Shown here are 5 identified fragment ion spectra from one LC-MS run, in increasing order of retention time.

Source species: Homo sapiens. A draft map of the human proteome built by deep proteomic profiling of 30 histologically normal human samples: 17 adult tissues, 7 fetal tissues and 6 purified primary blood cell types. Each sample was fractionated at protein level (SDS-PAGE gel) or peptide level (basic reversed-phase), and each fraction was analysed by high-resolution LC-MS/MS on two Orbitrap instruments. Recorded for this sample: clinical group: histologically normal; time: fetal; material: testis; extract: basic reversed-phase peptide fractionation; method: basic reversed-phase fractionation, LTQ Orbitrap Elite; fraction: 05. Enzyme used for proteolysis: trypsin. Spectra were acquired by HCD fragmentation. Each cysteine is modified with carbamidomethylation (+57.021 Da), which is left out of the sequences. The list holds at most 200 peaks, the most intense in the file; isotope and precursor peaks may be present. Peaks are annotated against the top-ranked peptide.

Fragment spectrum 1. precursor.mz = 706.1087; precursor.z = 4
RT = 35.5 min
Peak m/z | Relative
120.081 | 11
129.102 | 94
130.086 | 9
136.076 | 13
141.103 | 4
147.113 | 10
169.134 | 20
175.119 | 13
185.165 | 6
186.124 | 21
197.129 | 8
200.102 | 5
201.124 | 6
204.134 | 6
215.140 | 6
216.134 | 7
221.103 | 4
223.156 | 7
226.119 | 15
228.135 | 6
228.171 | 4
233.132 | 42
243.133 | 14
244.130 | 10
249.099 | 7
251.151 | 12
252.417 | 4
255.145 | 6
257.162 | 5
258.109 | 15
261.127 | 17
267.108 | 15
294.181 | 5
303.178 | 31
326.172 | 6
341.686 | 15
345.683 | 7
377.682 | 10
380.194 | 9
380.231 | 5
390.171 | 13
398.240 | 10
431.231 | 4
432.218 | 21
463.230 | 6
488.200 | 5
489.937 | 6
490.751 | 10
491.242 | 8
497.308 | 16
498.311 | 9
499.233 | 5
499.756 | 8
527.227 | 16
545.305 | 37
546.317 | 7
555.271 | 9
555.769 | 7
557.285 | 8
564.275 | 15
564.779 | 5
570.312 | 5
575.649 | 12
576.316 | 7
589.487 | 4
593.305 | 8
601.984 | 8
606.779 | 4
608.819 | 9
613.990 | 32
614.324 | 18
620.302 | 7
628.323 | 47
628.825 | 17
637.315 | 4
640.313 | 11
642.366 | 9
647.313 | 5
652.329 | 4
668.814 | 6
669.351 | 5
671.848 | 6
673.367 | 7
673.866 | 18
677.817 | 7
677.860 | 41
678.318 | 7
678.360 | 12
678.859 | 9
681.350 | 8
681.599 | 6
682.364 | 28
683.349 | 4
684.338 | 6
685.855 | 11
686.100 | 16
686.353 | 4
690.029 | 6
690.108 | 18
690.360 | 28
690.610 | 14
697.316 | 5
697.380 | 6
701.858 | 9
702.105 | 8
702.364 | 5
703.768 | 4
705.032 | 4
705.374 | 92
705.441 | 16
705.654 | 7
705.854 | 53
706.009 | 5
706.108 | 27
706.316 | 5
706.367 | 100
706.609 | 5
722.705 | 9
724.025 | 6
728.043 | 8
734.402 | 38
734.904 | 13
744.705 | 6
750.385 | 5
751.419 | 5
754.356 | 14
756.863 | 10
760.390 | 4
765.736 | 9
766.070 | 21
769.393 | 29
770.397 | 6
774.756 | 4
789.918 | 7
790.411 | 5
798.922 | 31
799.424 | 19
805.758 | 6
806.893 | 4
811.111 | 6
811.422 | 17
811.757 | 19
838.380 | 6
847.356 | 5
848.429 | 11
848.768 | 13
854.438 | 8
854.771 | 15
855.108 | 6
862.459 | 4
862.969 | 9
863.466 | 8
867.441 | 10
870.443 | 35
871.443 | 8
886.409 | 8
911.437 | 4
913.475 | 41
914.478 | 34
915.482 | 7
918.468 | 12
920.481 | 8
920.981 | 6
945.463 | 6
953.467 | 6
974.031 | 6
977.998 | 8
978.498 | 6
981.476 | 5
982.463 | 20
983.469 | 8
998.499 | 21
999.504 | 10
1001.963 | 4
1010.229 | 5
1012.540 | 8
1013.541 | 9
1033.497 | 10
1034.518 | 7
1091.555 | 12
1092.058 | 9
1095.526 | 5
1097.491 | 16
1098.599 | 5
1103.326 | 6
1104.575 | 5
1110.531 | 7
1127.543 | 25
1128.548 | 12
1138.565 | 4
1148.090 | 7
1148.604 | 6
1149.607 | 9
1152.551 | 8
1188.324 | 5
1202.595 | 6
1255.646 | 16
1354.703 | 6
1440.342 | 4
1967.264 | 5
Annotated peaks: 175.119 -> y1+, 197.129 -> b2-CH4SO+, 215.140 -> IE-CO internal, 216.134 -> DK-CO internal, 223.156 -> HL-CO internal, 228.135 -> LN internal, 228.171 -> VK internal, 233.132 -> a2+, 243.133 -> IE internal, 244.130 -> DK internal, 249.099 -> EH-H2O internal, 251.151 -> HL internal, 258.109 -> EQ internal, 261.127 -> b2+, 267.108 -> EH internal, 303.178 -> y2+, 326.172 -> b3-CH4SO+, 341.686 -> y5++, 377.682 -> b6++, 380.194 -> IEH internal, 390.171 -> b3+, 432.218 -> y3+, 463.230 -> b4-CH4SO+, 488.200 -> DDKE internal, 489.937 -> y12+++, 490.751 -> y8-H2O++, 491.242 -> y8-NH3++, 499.233 -> a4+, 499.756 -> y8++, 527.227 -> b4+, 545.305 -> y4+, 555.271 -> y9-H2O++, 555.769 -> y9-H2O++ M+1, 564.275 -> y9++, 564.779 -> y9++ M+1, 575.649 -> y14+++, 576.316 -> b5-CH4SO+, 608.819 -> y20++++, 613.990 -> y15+++, 614.324 -> y15+++ M+1, 628.323 -> y10++, 628.825 -> y10++ M+1, 640.313 -> b5+, 652.329 -> y16+++, 668.814 -> b11-H2O++, 669.351 -> y11-NH3++, 677.817 -> b11++, 677.860 -> y11++, 678.318 -> b11++ M+1, 678.360 -> y11++ M+1, 678.859 -> y11++ M+2, 682.364 -> y5+, 690.029 -> y17+++, 690.108 -> precursor-CH4SO++++, 690.360 -> b6-CH4SO+, 701.858 -> precursor-NH3++++, 702.105 -> precursor-NH3++++ M+1, 706.108 -> precursor++++, 728.043 -> y18+++, 734.402 -> y12++, 734.904 -> y12++ M+1, 754.356 -> b6+, 765.736 -> y19+++, 766.070 -> y19+++ M+1, 769.393 -> y6+, 770.397 -> y6+ M+1, 789.918 -> y13-H2O++, 798.922 -> y13++, 799.424 -> y13++ M+1, 811.422 -> y20+++, 811.757 -> y20+++ M+1, 854.438 -> y21+++, 854.771 -> y21+++ M+1, 855.108 -> y21+++ M+2, 862.969 -> y14++, 863.466 -> y14++ M+1, 867.441 -> b7+, 870.443 -> y7+, 871.443 -> y7+ M+1, 918.468 -> b8-CH4SO+, 920.481 -> y15++, 920.981 -> y15++ M+1, 977.998 -> y16++, 978.498 -> y16++ M+1, 981.476 -> y8-NH3+, 982.463 -> b8+, 983.469 -> b8+ M+1, 998.499 -> y8+, 999.504 -> y8+ M+1, 1033.497 -> b9-CH4SO+, 1091.555 -> y18++, 1092.058 -> y18++ M+1, 1097.491 -> b9+, 1110.531 -> y9-NH3+, 1127.543 -> y9+, 1128.548 -> y9+ M+1, 1148.090 -> y19++, 1255.646 -> y10+, 1354.703 -> y11+
Best match: M[Oxidation]IEHLNLDDKELVKEQTSHLEQR (confidence 99%)
Elemental formula: C119H197N35O42S | Error: -0.7 ppm | Taxon: Homo sapiens

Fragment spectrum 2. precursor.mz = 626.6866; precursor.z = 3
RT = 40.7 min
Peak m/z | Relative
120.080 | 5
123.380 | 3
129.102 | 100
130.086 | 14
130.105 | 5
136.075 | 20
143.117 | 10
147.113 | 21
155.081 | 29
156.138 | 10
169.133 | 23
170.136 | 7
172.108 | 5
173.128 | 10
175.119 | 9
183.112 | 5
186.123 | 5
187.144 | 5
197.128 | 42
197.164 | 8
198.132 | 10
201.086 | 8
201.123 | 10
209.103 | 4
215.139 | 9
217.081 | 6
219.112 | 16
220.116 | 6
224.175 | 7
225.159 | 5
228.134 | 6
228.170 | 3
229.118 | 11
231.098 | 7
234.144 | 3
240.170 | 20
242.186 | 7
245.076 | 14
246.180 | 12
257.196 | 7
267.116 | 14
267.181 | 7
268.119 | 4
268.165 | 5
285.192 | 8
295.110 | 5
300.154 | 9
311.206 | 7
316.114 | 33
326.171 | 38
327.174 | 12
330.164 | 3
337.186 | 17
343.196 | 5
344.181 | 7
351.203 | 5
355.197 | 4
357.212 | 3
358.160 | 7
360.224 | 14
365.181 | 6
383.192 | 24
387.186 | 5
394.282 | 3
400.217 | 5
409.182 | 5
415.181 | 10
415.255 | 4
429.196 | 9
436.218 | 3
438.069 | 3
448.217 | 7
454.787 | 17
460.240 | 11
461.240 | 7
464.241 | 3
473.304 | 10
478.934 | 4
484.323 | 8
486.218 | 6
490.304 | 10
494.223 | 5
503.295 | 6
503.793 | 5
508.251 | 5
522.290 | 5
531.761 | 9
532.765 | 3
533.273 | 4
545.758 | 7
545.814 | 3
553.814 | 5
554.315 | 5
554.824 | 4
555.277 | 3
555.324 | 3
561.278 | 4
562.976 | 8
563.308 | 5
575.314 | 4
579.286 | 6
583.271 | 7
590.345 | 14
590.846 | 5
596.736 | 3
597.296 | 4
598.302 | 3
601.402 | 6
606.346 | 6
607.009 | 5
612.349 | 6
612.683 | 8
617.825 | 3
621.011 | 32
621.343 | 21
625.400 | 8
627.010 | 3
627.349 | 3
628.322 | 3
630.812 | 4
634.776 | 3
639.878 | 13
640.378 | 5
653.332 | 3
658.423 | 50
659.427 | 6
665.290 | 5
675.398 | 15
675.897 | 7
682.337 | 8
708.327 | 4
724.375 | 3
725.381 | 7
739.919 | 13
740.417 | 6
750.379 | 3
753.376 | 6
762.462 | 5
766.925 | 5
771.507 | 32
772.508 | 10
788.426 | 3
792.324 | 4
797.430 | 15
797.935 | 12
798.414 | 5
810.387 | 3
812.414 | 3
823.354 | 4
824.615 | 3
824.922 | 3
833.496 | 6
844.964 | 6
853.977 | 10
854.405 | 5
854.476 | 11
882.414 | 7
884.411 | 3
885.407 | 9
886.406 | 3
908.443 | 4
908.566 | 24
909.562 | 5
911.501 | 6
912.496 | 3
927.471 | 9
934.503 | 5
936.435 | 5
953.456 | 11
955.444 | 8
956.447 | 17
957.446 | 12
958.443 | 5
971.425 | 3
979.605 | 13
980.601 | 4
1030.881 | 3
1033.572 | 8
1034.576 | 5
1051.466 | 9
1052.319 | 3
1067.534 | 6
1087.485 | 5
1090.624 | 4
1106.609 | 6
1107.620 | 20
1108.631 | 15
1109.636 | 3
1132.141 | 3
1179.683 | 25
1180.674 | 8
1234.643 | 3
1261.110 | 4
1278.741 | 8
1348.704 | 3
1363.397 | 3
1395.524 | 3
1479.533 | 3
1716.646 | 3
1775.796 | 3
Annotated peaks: 129.102 -> y1-H2O+, 130.086 -> y1-NH3+, 130.105 -> y1-H2O+ M+1, 147.113 -> y1+, 172.108 -> b1+, 228.170 -> y2-H2O+, 246.180 -> y2+, 257.196 -> a2+, 267.181 -> b2-H2O+, 268.165 -> b2-NH3+, 285.192 -> b2+, 300.154 -> EAV internal, 316.114 -> DEA internal, 343.196 -> y3-NH3+, 358.160 -> LDE internal, 360.224 -> y3+, 383.192 -> b3-NH3+, 400.217 -> b3+, 409.182 -> AEAH internal, 415.181 -> DEAV internal, 429.196 -> LDEA internal, 454.787 -> y8++, 473.304 -> y4+, 490.304 -> y9++, 545.758 -> b10-NH3++, 554.824 -> y10++, 555.324 -> y10++ M+1, 583.271 -> b5-NH3+, 590.345 -> y11++, 590.846 -> y11++ M+1, 601.402 -> y5+, 621.011 -> precursor-NH3+++, 621.343 -> precursor-NH3+++ M+1, 630.812 -> b12-NH3++, 639.878 -> y12++, 640.378 -> y12++ M+1, 658.423 -> y6+, 659.427 -> y6+ M+1, 675.398 -> y13++, 675.897 -> y13++ M+1, 682.337 -> b6-NH3+, 739.919 -> y14++, 740.417 -> y14++ M+1, 753.376 -> b7-NH3+, 771.507 -> y7+, 772.508 -> y7+ M+1, 788.426 -> y15-H2O++, 797.430 -> y15++, 797.935 -> y15++ M+1, 844.964 -> y16-H2O++, 853.977 -> y16++, 854.476 -> y16++ M+1, 882.414 -> b8-NH3+, 908.566 -> y8+, 909.562 -> y8+ M+1, 953.456 -> b9-NH3+, 979.605 -> y9+, 980.601 -> y9+ M+1, 1179.683 -> y11+, 1278.741 -> y12+
Best match: [Carbamyl]-KLDEAVAEAHLGKLNVK (confidence 99%)
Elemental formula: C82H140N24O26 | Error: +0.5 ppm | Taxon: Homo sapiens

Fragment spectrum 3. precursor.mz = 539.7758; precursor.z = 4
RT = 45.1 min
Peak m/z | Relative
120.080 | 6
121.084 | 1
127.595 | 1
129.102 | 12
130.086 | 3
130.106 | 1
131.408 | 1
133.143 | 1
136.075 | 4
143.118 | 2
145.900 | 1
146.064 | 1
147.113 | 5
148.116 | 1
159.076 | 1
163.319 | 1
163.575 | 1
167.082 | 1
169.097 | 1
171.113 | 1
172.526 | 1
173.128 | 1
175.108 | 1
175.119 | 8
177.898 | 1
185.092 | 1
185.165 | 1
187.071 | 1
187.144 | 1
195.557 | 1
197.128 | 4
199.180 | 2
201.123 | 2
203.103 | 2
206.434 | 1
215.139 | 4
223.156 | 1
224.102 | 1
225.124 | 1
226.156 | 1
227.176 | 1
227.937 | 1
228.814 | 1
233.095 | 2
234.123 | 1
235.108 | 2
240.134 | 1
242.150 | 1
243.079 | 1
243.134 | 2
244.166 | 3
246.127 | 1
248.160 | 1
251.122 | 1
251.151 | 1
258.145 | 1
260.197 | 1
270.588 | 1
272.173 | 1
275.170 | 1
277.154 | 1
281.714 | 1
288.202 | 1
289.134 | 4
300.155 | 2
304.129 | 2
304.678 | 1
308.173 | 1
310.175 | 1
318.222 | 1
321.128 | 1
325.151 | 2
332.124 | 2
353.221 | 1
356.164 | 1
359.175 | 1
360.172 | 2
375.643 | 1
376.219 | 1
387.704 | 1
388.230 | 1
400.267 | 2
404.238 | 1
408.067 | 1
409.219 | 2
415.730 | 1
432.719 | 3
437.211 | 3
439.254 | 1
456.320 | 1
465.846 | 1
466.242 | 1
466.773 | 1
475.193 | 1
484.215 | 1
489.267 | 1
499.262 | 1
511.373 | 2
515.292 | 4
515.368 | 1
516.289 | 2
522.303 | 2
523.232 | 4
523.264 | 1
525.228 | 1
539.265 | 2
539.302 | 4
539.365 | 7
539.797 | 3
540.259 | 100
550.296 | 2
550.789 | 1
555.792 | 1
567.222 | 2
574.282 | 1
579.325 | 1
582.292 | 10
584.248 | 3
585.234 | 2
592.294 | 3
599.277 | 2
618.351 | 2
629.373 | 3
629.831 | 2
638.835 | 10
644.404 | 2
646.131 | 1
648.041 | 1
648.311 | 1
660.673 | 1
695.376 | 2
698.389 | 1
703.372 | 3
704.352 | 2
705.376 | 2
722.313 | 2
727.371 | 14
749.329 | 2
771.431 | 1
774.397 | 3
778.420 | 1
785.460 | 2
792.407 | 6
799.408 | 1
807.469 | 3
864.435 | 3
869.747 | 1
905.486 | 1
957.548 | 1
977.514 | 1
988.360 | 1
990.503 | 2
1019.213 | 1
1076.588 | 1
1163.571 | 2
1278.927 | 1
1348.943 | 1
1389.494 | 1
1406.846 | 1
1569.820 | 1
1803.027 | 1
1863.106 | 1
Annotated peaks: 120.080 -> immonium F, 121.084 -> immonium F M+1, 129.102 -> y1-H2O+, 130.086 -> y1-NH3+, 130.106 -> y1-H2O+ M+1, 147.113 -> y1+, 148.116 -> y1+ M+1, 226.156 -> y2-H2O+, 244.166 -> y2+, 300.155 -> IGE internal, 400.267 -> y3+, 432.719 -> y7++, 437.211 -> GELH internal, 484.215 -> PDDR internal, 489.267 -> y8++, 515.292 -> y4+, 582.292 -> y10++, 629.831 -> y11-H2O++, 638.835 -> y11++, 695.376 -> y12++, 727.371 -> y6+, 749.329 -> b6-H2O+, 864.435 -> y7+, 977.514 -> y8+, 1163.571 -> y10+
Best match: [Carbamyl]-EMSKTFIIGELHPDDRPK (confidence 98%)
Elemental formula: C94H150N26O30S | Error: +0.4 ppm | Taxon: Homo sapiens

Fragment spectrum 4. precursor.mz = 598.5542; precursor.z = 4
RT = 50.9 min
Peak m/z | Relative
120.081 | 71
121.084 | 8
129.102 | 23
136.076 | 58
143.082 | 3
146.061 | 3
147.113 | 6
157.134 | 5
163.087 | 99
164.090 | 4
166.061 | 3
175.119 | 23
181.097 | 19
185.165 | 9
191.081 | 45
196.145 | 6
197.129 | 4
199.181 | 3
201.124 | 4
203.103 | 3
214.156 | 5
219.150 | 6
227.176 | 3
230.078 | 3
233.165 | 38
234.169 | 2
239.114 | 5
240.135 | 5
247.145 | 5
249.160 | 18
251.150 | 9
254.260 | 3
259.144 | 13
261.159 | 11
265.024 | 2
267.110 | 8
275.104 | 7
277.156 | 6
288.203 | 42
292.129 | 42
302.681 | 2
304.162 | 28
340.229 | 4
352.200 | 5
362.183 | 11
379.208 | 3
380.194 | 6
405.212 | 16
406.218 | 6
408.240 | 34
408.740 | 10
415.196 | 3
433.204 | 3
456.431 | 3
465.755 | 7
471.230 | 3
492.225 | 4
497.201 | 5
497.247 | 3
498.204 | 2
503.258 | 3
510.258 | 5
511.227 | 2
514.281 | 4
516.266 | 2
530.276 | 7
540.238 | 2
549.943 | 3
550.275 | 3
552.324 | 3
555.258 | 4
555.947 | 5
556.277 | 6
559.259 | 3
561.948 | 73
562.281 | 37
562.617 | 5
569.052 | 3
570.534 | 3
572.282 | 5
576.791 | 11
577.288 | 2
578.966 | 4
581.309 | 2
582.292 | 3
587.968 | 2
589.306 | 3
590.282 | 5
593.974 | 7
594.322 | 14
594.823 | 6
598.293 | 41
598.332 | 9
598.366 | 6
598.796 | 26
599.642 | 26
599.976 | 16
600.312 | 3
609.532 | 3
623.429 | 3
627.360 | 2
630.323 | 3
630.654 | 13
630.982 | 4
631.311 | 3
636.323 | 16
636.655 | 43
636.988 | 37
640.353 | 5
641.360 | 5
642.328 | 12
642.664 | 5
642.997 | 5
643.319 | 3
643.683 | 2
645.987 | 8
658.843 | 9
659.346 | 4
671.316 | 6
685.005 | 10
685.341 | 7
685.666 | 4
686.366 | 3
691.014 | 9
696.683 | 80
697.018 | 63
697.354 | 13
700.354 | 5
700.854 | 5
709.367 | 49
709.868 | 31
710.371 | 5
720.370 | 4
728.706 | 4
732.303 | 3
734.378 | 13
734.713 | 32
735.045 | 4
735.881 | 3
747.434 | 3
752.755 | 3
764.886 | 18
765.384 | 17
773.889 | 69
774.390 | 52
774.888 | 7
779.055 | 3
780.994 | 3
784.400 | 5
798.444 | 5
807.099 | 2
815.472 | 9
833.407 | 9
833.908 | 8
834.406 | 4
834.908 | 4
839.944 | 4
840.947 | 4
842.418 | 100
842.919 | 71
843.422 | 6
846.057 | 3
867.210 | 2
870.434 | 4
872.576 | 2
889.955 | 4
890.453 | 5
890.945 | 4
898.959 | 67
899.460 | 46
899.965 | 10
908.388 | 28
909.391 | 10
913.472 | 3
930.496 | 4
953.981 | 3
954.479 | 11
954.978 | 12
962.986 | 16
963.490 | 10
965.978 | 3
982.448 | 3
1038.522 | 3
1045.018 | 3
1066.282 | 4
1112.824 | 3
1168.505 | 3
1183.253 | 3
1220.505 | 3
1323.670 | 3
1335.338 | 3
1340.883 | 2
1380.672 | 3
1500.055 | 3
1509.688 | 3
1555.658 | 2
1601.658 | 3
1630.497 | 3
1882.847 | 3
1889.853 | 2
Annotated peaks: 120.081 -> immonium F, 121.084 -> immonium F M+1, 136.076 -> immonium Y, 163.087 -> a1+, 164.090 -> a1+ M+1, 175.119 -> y1+, 191.081 -> b1+, 199.181 -> LI-CO internal, 227.176 -> LI internal, 239.114 -> HE-CO internal, 249.160 -> LY-CO internal, 251.150 -> LH internal, 267.110 -> HE internal, 277.156 -> LY internal, 292.129 -> YQ internal, 304.162 -> b2+, 362.183 -> LHE-H2O internal, 379.208 -> QLH internal, 380.194 -> LHE internal, 405.212 -> LYQ internal, 406.218 -> LYQ internal M+1, 408.240 -> y6++, 408.740 -> y6++ M+1, 415.196 -> y3-H2O+, 433.204 -> y3+, 465.755 -> y7++, 497.201 -> HETE internal, 498.204 -> HETE internal M+1, 516.266 -> y12+++, 530.276 -> y8++, 561.948 -> y13+++, 562.281 -> y13+++ M+1, 562.617 -> y13+++ M+2, 572.282 -> y4-NH3+, 589.306 -> y4+, 594.322 -> y9++, 594.823 -> y9++ M+1, 642.328 -> y15+++, 642.664 -> y15+++ M+1, 642.997 -> y15+++ M+2, 658.843 -> y10++, 659.346 -> y10++ M+1, 696.683 -> b16+++, 697.018 -> b16+++ M+1, 697.354 -> b16+++ M+2, 709.367 -> y11++, 709.868 -> y11++ M+1, 710.371 -> y11++ M+2, 734.378 -> y17+++, 734.713 -> y17+++ M+1, 735.045 -> y17+++ M+2, 764.886 -> y12-H2O++, 765.384 -> y12-H2O++ M+1, 773.889 -> y12++, 774.390 -> y12++ M+1, 774.888 -> y12++ M+2, 798.444 -> y6-NH3+, 815.472 -> y6+, 833.407 -> y13-H2O++, 833.908 -> y13-H2O++ M+1, 834.406 -> y13-H2O++ M+2, 834.908 -> y13-H2O++ M+3, 842.418 -> y13++, 842.919 -> y13++ M+1, 843.422 -> y13++ M+2, 889.955 -> y14-H2O++, 890.453 -> y14-NH3++, 898.959 -> y14++, 899.460 -> y14++ M+1, 899.965 -> y14++ M+2, 913.472 -> y7-NH3+, 930.496 -> y7+, 953.981 -> y15-H2O++, 954.479 -> y15-NH3++, 954.978 -> y15-NH3++ M+1, 962.986 -> y15++, 963.490 -> y15++ M+1
Best match: [Carbamyl]-FLYQLHETEKEDLIREER (confidence 99%)
Elemental formula: C105H163N29O35 | Error: +0.4 ppm | Taxon: Homo sapiens

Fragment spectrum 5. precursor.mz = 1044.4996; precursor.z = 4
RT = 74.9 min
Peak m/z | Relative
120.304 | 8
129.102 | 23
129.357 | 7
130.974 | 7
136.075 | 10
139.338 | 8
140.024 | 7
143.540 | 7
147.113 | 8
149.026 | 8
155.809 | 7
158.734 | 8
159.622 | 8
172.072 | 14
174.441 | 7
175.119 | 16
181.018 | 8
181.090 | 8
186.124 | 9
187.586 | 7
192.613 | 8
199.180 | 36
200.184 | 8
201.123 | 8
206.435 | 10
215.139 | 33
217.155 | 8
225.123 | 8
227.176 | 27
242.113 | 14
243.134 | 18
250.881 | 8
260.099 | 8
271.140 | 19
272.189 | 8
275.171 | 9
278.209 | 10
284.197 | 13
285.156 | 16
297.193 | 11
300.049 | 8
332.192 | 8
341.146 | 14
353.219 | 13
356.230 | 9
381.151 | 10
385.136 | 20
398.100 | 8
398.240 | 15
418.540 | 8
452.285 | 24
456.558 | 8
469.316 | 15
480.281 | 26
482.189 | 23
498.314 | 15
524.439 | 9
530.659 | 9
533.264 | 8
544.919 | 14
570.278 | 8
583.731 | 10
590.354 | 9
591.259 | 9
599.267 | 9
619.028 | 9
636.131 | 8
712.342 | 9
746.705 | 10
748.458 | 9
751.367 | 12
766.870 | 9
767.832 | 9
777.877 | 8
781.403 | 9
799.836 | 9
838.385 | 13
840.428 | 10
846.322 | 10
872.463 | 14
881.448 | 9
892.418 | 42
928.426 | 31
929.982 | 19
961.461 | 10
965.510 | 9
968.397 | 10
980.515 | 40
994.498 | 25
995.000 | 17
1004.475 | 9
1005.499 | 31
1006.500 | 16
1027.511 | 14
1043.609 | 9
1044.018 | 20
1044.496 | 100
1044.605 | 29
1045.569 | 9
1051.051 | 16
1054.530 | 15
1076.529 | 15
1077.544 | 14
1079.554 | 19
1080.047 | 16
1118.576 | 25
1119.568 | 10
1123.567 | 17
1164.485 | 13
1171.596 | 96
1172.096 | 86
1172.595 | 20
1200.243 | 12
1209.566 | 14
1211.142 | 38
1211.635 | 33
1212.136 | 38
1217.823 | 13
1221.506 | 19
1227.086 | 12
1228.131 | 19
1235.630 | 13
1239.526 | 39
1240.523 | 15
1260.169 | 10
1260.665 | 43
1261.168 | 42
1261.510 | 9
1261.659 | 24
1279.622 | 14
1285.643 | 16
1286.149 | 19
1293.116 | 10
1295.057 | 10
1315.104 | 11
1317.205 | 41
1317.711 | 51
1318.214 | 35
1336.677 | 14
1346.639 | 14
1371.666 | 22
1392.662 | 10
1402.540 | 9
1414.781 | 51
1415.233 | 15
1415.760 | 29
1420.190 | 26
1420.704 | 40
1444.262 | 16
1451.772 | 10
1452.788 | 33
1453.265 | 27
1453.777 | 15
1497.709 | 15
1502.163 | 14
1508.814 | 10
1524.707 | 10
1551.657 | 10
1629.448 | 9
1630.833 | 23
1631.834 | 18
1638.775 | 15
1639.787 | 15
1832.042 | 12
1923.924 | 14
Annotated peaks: 175.119 -> y1+, 215.139 -> a2+, 225.123 -> b2-H2O+, 242.113 -> PSG internal, 243.134 -> b2+, 271.140 -> VNG internal, 297.193 -> PAK internal, 385.136 -> DDGP internal, 482.189 -> PPGDD internal, 599.267 -> PSGIED internal, 781.403 -> y21+++, 872.463 -> y15++, 892.418 -> y7+, 929.982 -> y16++, 994.498 -> y17++, 995.000 -> y17++ M+1, 1005.499 -> y8+, 1006.500 -> y8+ M+1, 1044.496 -> precursor++++, 1051.051 -> y18++, 1079.554 -> y19++, 1080.047 -> y19++ M+1, 1118.576 -> y9+, 1164.485 -> b12-H2O+, 1171.596 -> y21++, 1172.096 -> y21++ M+1, 1172.595 -> y21++ M+2, 1209.566 -> b36+++, 1221.506 -> b13-H2O+, 1228.131 -> y22++, 1239.526 -> b13+, 1240.523 -> b13+ M+1, 1285.643 -> y23++, 1286.149 -> y23++ M+1, 1315.104 -> b27-NH3++, 1371.666 -> y25++, 1414.781 -> y12+, 1420.190 -> y26++, 1420.704 -> y26++ M+1, 1630.833 -> y14+, 1631.834 -> y14+ M+1
Best match: ELASVNGHSGDDGPPGDDLPSGIEDITDPAKLITEIENMR (confidence 90%)
Elemental formula: C175H280N48O68S | Error: +1.1 ppm | Taxon: Homo sapiens